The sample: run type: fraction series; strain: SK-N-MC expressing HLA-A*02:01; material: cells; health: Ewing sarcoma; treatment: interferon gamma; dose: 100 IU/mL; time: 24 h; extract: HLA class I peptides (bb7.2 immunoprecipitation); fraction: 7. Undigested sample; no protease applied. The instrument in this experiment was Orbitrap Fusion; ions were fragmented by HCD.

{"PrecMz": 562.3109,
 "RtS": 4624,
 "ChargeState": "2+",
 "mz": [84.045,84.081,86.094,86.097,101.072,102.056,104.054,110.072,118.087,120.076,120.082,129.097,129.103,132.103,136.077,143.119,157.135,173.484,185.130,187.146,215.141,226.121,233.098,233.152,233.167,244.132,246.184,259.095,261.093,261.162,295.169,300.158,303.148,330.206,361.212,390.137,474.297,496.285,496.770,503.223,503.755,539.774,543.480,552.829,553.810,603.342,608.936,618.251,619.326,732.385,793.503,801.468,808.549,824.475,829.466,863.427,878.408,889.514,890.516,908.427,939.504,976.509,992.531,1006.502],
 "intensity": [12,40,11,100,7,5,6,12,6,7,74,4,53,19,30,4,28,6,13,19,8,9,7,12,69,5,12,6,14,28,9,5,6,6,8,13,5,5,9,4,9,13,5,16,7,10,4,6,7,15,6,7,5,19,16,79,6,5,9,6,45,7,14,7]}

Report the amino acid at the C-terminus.
Leucine or isoleucine [L/I].

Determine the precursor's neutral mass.
1122.607 Da, from (m/z − 1.00728) × 2.

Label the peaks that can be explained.
- L/I immonium, 86.097
- y1, 132.103
- Y immonium, 136.077
- a2, 157.135
- b2, 185.130
- y2, 295.169
- b3, 300.158
- b8^2, 496.770
- b5, 619.326
- a7, 801.468
- y6, 824.475
- b7, 829.466
- y7, 939.504
- b8, 992.531

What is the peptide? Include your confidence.
#1 ALDYRPLYL, probability 0.99
Another precursor seems to contribute: FIMEELDKV, 2+, precursor 562.29. Ions: y1 118.087, y2 246.184, b2 261.162, y3 361.212, y4 474.297, y5 603.342, y6 732.385, y7 863.427, b7 878.408, y8 976.509, b8 1006.502